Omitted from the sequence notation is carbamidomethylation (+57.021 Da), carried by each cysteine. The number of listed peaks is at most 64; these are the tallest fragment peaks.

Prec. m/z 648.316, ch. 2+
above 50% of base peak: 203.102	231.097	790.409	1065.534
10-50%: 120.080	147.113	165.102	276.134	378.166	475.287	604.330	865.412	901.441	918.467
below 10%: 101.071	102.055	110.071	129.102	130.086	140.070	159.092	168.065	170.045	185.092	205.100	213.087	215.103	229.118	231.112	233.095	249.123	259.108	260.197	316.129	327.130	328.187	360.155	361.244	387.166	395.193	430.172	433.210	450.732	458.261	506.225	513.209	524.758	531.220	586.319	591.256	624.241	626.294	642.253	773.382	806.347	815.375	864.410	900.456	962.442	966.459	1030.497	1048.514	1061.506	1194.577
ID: TEFQWENTIK
Conf.: 0.99
Calculated mass: 1294.6194 Da
Cleavages seen: 9 of 9
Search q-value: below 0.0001
Precursor neutral mass: 1294.617 Da
Order not shown by the fragments: none
Fragment annotation: 147.113 -> y1+, 260.197 -> y2+, 361.244 -> y3+, 475.287 -> y4+, 604.330 -> y5+, 790.409 -> y6+, 918.467 -> y7+, 1065.534 -> y8+, 1194.577 -> y9+, 231.097 -> b2+, 378.166 -> b3+, 506.225 -> b4+, 129.102 -> y1-H2O+, 130.086 -> y1-NH3+, 458.261 -> y4-NH3+, 586.319 -> y5-H2O+, 773.382 -> y6-NH3+, 900.456 -> y7-H2O+, 901.441 -> y7-NH3+, 450.732 -> y7-H2O++, 1048.514 -> y8-NH3+, 524.758 -> y8-NH3++, 213.087 -> b2-H2O+, 360.155 -> b3-H2O+, 203.102 -> a2+, 276.134 -> int(FQ), 316.129 -> int(WE), 430.172 -> int(WEN), 531.220 -> int(WENT), 591.256 -> int(EFQW), 101.071 -> Q immonium, 102.055 -> E immonium, 120.080 -> F immonium, 159.092 -> W immonium

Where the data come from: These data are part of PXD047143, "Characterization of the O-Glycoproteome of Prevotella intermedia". Material from Prevotella intermedia ATCC 25611 = DSM 20706 was analysed. Sample details: strain: ATCC 25611. The proteins were cleaved with trypsin. Spectra from Orbitrap Fusion Lumos.